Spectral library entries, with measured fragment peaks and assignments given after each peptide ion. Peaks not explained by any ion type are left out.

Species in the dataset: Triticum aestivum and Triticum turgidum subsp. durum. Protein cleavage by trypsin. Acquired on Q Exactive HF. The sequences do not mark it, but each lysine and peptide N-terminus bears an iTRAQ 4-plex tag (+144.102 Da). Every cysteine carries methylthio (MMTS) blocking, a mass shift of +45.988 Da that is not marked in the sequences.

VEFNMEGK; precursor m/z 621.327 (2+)
120.080;16 immonium F
145.109;146 intact tag
216.182;32 a1
244.177;38 b1
291.214;69 y1
348.234;91 y2
373.218;39 b2
477.280;27 y3
520.287;19 b3
608.317;38 y4
612.321;17 prec-H2O++
612.812;32 prec-NH3++
634.327;31 b4
722.359;47 y5
869.425;79 y6
981.449;22 y7-NH3
998.466;134 y7
1241.644;999 prec
Confidence: 99%

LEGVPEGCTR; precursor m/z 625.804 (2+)
102.055;88 immonium E
145.109;664 intact tag
175.119;249 y1
230.198;95 a1
258.194;163 b1
444.256;312 b3
482.184;225 y4
515.329;163 a4
543.324;371 b4
691.255;93 y6-NH3
708.278;999 y6
864.367;449 y8
975.408;76 y9-H2O
993.403;678 y9
Confidence: 99%

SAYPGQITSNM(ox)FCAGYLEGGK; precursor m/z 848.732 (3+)
101.071;24 immonium Q
120.081;90 immonium F
136.075;170 immonium Y
145.109;127 intact tag
204.146;28 a1
215.138;40 int IT
232.141;71 b1
262.085;55 int NM(ox)
283.139;151 int PGQ
291.215;162 y1
348.237;187 y2
349.115;34 int SNM(ox)
396.226;42 int PGQI
405.256;653 y3
438.245;377 a3
450.161;27 int TSNM(ox)
466.241;999 b3
516.286;114 y4-H2O
534.299;463 y4
620.316;96 b5
647.384;523 y5
720.374;81 a6
748.372;684 b6
810.454;121 y6
861.453;416 b7
867.466;530 y7
938.506;440 y8
944.487;56 b8-H2O
962.500;103 b8
1087.491;441 y9
1163.585;55 b10
1234.563;253 y10
1246.621;63 b11-CH4SO
1310.605;356 b11
1317.598;37 y11-CH4SO
1582.698;32 y13
Confidence: 99%